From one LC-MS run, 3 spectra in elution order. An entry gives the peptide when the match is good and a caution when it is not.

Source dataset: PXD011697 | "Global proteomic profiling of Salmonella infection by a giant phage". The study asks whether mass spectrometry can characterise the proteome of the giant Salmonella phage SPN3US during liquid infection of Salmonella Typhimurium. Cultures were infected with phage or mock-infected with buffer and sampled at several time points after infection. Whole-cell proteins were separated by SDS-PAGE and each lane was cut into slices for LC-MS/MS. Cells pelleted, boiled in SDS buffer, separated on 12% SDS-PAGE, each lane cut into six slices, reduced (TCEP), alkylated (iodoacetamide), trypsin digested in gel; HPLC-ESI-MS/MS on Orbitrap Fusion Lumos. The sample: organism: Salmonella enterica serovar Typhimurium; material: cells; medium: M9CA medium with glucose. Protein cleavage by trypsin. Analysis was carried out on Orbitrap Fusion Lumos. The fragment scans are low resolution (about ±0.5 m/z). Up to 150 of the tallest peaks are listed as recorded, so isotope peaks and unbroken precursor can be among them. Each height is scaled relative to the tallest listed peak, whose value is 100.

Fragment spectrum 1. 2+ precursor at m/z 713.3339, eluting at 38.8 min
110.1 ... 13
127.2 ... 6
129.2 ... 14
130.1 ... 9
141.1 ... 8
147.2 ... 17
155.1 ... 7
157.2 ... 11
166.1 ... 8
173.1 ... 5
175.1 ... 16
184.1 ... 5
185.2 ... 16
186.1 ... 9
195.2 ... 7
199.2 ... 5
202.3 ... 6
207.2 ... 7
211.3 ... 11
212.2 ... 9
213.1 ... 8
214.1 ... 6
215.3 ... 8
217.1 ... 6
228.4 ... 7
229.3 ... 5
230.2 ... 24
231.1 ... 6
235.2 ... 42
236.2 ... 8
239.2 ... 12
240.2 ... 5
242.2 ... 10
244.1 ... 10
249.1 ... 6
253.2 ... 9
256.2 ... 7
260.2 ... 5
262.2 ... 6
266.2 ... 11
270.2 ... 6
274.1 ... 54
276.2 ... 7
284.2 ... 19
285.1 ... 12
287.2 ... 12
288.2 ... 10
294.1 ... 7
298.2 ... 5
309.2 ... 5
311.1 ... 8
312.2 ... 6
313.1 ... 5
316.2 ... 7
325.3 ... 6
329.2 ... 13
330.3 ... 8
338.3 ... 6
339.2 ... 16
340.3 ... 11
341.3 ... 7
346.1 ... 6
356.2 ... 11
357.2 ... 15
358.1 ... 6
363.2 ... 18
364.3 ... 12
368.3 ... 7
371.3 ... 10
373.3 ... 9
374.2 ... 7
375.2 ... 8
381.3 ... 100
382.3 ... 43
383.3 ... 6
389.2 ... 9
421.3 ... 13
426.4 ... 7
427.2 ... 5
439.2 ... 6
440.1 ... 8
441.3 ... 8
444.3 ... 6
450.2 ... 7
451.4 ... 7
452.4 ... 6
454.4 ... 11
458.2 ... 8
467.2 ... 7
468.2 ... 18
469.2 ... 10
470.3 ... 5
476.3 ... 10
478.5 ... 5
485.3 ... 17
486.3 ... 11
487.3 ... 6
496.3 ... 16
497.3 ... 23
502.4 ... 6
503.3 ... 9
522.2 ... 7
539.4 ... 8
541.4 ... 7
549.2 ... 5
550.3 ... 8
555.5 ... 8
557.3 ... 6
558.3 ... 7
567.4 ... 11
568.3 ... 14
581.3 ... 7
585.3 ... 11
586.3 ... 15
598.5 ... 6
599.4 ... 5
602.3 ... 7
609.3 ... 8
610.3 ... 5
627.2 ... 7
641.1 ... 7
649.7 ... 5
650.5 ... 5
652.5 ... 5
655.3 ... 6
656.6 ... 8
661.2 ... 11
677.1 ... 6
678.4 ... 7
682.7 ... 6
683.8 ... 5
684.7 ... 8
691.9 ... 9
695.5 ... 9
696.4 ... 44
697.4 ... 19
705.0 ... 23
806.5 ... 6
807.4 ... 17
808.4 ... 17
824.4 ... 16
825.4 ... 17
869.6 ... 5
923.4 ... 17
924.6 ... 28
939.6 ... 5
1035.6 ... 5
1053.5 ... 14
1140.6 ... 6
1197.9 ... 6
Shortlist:
* NN[Deamidated]GSEVQSLDPHK (highly likely)
* N[Deamidated]NGSEVQSLDPHK (less likely)
The doubt is over which residue is modified.
Mods: deamidation on N2 | Elemental formula: C58H92N18O24 | Order not shown by the fragments: S4-E5
Ion assignments, assuming the first: y1 = 147.2 | y2 = 284.2 | y3 = 381.3 | y4 = 496.3 | y5 = 609.3 | y6 = 696.4 | y7 = 824.4 | y8 = 923.4 | y12++ = 656.6 | b2 = 230.2 | b3 = 287.2 | b5 = 503.3 | b6 = 602.3 | y1-H2O = 129.2 | y2-H2O = 266.2 | y3-H2O = 363.2 | y6-H2O = 678.4 | y7-H2O = 806.5 | y7-NH3 = 807.4 | y9-NH3 = 1035.6 | b3-NH3 = 270.2 | b4-H2O = 356.2 | b4-NH3 = 357.2 | b6-NH3 = 585.3 | a4 = 346.1 | H immonium = 110.1 | b4-NH3 iso1 = 358.1 | y6 iso1 = 697.4

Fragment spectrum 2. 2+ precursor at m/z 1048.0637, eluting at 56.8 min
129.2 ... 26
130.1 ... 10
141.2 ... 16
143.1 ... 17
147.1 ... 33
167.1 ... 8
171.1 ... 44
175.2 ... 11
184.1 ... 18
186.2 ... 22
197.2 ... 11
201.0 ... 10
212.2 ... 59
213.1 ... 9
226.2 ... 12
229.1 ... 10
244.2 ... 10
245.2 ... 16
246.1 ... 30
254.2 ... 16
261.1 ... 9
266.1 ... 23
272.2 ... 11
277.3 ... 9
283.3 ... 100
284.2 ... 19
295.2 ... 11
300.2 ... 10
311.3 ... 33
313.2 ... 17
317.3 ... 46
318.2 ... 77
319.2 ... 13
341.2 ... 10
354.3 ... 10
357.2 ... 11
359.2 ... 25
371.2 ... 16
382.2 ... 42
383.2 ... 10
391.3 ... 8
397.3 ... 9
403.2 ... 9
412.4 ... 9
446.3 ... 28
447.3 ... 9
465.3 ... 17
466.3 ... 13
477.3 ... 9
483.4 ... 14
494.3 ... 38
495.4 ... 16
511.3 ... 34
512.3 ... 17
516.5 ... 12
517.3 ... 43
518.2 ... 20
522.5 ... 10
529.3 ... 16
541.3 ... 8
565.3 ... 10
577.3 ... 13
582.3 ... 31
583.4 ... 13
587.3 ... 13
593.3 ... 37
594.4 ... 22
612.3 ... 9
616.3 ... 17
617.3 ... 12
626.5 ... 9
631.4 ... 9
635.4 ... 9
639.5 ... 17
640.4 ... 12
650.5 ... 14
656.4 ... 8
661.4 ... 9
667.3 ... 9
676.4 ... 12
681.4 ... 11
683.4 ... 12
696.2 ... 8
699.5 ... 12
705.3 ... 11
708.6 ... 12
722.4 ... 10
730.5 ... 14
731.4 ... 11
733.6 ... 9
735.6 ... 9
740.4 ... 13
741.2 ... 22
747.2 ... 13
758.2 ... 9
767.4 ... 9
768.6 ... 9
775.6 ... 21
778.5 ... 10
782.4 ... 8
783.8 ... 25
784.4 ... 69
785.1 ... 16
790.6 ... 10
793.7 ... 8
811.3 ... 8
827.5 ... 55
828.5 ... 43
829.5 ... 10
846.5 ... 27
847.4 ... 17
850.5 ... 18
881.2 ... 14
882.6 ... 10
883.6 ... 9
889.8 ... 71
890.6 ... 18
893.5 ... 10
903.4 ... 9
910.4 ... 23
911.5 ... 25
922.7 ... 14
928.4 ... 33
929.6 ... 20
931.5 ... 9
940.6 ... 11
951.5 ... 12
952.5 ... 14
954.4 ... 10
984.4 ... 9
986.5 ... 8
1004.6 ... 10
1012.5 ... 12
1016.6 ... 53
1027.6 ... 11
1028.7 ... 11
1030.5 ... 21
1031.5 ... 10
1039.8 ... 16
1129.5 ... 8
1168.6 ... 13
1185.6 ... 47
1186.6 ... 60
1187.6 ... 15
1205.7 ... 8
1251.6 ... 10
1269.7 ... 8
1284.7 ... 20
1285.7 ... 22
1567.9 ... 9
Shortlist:
* GLM[Oxidation]PNPK[Carbamidomethyl]VGTVTPNVAEAVK (more likely than not)
Ion assignments: y1 = 147.1 | y2 = 246.1 | y3 = 317.3 | y4 = 446.3 | y5 = 517.3 | y6 = 616.3 | y7 = 730.5 | y8 = 827.5 | y9 = 928.4 | y10 = 1027.6 | y12 = 1185.6 | y12++ = 593.3 | y13 = 1284.7 | y14++ = 735.6 | y15++ = 784.4 | b2 = 171.1 | b3 = 318.2 | b5 = 529.3 | b7 = 811.3 | b8 = 910.4 | y1-H2O = 129.2 | y9-NH3 = 911.5 | b4-H2O = 397.3 | b5-H2O = 511.3 | b8-NH3 = 893.5 | b12-NH3 = 1251.6 | a2 = 143.1 | b3-H2O or y3-NH3 = 300.2 | y17++ or b17++ = 889.8 | y4 iso1 = 447.3 | y5 iso1 = 518.2 | y9 iso1 = 929.6

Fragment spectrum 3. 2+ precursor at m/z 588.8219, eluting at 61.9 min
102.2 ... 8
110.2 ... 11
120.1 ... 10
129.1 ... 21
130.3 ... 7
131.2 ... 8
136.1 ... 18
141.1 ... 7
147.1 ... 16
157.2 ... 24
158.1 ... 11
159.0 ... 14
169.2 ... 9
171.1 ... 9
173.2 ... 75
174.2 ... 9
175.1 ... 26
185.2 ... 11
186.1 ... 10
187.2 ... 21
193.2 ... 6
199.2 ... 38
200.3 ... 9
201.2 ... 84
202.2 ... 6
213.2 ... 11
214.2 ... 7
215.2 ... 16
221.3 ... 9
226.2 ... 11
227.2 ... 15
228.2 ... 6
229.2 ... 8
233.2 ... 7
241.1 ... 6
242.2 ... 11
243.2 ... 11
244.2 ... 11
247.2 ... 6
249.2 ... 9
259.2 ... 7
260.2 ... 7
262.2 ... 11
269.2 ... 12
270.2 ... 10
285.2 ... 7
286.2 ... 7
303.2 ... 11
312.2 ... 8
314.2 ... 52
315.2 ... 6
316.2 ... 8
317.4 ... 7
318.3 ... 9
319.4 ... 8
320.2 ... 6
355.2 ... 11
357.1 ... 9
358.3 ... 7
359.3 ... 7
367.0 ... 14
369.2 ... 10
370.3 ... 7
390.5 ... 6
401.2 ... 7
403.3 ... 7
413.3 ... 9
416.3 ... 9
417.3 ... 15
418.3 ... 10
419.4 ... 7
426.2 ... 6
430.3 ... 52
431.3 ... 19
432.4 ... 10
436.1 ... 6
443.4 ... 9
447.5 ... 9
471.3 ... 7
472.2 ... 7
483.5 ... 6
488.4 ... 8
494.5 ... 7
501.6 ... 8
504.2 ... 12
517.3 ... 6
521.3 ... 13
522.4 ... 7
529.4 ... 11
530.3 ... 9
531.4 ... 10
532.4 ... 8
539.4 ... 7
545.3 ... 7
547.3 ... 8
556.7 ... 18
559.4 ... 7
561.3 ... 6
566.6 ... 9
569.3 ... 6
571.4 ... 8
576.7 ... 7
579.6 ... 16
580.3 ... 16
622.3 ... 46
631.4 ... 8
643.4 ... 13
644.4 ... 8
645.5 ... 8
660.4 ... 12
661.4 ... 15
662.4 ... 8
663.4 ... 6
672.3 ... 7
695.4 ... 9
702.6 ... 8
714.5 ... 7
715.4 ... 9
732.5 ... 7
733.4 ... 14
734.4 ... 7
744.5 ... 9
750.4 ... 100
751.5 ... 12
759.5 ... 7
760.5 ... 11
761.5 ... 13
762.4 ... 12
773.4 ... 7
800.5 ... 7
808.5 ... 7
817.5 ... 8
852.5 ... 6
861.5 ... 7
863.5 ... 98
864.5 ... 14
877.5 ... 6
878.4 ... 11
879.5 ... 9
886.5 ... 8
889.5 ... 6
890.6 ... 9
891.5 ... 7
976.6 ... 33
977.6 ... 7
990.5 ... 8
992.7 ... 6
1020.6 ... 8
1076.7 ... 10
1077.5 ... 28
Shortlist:
* SLIIQTW[Dioxidation]QR (more likely than not)
* SLLIQTW[Dioxidation]QR (less likely)
The sequence fits with Ile and with Leu.
Ion assignments, assuming the first: y1 = 175.1 | y2 = 303.2 | y3 = 521.3 | y4 = 622.3 | y5 = 750.4 | y6 = 863.5 | y7 = 976.6 | b2 = 201.2 | b3 = 314.2 | y2-H2O = 285.2 | y3-NH3 = 504.2 | y5-NH3 = 733.4 | a2 = 173.2 | y5-NH3 iso1 = 734.4 | y5 iso1 = 751.5 | y6 iso1 = 864.5 | y7 iso1 = 977.6